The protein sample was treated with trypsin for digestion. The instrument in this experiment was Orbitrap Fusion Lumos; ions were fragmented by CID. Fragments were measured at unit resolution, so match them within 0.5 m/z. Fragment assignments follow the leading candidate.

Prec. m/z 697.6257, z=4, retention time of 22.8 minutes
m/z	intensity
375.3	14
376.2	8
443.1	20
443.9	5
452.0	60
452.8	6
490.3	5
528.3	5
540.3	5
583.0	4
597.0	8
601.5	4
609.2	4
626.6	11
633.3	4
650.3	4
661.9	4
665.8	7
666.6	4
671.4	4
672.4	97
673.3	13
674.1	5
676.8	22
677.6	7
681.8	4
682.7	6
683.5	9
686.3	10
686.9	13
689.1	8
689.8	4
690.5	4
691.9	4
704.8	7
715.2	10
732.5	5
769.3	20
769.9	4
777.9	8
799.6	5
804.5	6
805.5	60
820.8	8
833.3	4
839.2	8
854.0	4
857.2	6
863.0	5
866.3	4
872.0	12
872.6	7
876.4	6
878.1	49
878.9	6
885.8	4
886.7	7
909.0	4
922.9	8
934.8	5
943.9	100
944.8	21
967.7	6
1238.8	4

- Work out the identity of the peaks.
  375.3 is y(3) | 490.3 is y(4) | 452.0 is y(7)++ | 626.6 is y(10)++ | 820.8 is y(18)+++ | 769.3 is b(9)++ | 804.5 is b(10)++ | 943.9 is b(12)++ | 805.5 is b(16)+++ | 872.0 is b(18)+++

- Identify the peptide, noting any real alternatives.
  [+229.1629]-VEK[+229.1629]YTISQEAYDQRQDTVR
Probability correct: 99%

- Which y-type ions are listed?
  y3, y4, y7, y10 and y18.

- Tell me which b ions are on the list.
  b9, b10, b12, b16 and b18.

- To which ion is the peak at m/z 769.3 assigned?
  Peak at m/z 769.3, assigned b(9)++: the first 9 residues (VEKYTISQE), charge 2+.